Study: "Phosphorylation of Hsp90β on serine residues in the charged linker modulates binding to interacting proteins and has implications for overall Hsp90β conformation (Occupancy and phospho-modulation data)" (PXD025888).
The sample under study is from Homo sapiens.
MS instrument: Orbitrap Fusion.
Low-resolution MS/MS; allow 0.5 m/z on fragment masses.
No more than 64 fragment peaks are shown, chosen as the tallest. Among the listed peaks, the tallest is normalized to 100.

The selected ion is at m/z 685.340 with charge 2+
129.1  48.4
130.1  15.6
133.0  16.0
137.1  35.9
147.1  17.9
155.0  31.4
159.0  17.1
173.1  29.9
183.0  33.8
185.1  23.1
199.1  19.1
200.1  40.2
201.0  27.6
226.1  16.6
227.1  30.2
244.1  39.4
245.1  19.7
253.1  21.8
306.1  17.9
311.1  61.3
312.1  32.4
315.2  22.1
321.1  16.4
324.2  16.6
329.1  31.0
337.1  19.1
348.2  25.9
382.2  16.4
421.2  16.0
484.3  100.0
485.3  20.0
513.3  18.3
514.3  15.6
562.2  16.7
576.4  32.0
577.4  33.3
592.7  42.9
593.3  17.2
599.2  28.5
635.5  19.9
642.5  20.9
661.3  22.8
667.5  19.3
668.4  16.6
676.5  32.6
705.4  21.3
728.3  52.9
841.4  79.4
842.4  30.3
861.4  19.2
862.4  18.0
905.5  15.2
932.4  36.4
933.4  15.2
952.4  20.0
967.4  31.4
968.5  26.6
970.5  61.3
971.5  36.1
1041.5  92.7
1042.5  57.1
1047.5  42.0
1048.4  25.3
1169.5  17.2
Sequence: EAQAELEDYR[Label:13C(6)15N(4)]K[Label:13C(6)15N(2)] [confident]
Mods: a heavy SILAC label on R10 and a heavy SILAC label on K11; Theoretical neutral mass: 1368.6640 Da; From protein: Ankycorbin (RAI14, Q9P0K7); Position in protein: 654-664; Observed mass: 1368.665 Da
Explained peaks:
137.1 y(1)-H2O
155.0 y(1)
173.1 a(2)
183.0 b(2)-H2O
311.1 b(3)-H2O
321.1 y(2)
329.1 b(3)
382.2 b(4)-H2O
421.2 y(6)++
484.3 y(3)
485.3 y(3) isotope
599.2 y(4)
676.5 parent-H2O++
728.3 y(5)
841.4 y(6)
842.4 y(6) isotope
970.5 y(7)
971.5 y(7) isotope
1041.5 y(8)
1042.5 y(8) isotope
1169.5 y(9)